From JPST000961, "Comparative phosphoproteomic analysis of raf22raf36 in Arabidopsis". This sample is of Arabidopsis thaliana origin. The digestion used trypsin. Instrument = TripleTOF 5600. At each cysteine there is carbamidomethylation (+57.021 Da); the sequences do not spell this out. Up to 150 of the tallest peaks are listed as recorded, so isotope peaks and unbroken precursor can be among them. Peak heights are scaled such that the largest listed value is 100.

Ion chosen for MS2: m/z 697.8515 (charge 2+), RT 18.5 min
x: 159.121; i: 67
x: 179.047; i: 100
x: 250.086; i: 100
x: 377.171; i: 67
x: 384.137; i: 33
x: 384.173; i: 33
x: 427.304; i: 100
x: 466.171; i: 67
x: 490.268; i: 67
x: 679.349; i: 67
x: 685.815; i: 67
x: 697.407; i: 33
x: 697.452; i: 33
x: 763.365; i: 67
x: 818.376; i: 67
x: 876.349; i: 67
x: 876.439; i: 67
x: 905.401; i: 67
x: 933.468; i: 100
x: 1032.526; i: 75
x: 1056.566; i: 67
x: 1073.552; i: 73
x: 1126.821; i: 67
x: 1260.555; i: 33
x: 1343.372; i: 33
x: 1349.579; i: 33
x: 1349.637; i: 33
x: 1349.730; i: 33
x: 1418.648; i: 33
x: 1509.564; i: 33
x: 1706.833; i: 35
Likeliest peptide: AAYALSEGLGVIAC
Confidence: confident, 99%
Alternative assignments: -
Modifications: only the fixed ones; Calculated mass: 1393.6912 Da; Precursor error: -1.9 ppm; Bond coverage: 7 of 13; Source protein: Triosephosphate isomerase, chloroplastic (TIM, Q9SKP6); Protein's organism: Arabidopsis thaliana; Neutral mass: 1393.688 Da; Specificity: one end was not made by the enzyme
Peak annotations: 179.047 [y1], 250.086 [y2], 490.268 [b5], 763.365 [b8], 876.439 [b9], 933.468 [b10], 1032.526 [b11]